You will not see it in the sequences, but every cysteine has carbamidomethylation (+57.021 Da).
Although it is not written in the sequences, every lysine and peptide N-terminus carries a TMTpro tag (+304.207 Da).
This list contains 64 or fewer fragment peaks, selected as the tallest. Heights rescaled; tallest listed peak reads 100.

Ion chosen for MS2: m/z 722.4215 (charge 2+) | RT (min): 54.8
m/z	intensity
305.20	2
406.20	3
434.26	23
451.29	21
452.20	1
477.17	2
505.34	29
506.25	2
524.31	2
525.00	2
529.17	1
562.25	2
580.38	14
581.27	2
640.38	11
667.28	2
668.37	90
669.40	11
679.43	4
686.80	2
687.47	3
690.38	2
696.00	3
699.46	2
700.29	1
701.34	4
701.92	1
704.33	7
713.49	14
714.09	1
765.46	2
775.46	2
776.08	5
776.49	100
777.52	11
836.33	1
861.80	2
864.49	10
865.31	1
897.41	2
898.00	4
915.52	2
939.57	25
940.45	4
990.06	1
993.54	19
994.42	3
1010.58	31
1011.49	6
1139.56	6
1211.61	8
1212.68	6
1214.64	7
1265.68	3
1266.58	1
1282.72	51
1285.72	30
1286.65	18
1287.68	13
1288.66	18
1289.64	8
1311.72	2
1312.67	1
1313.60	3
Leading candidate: EAYPVEK [secure, 99%]
PTMs: only the fixed ones
Chemical formula: C54[13C]14H108N10[15N]4O19
Share of listed intensity explained: 49%
Organism: Streptomyces formicae
Observed mass: 1442.828 Da
Residues whose order the peaks leave open: none
Fragment matches: 434.26 (b1), 580.38 (y2), 640.38 (a3), 668.37 (b3), 679.43 (y3), 776.49 (y4), 864.49 (b5), 939.57 (y5), 993.54 (b6), 1010.58 (y6)

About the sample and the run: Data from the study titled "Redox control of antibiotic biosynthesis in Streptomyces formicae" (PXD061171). Sample source (organism): Streptomyces formicae. Sample conditions: material: whole-cell biomass; medium: SFM agar; time: 5 days growth. The protein sample was treated with trypsin for digestion. Fragmentation was carried out by CID, with Orbitrap Eclipse as the instrument.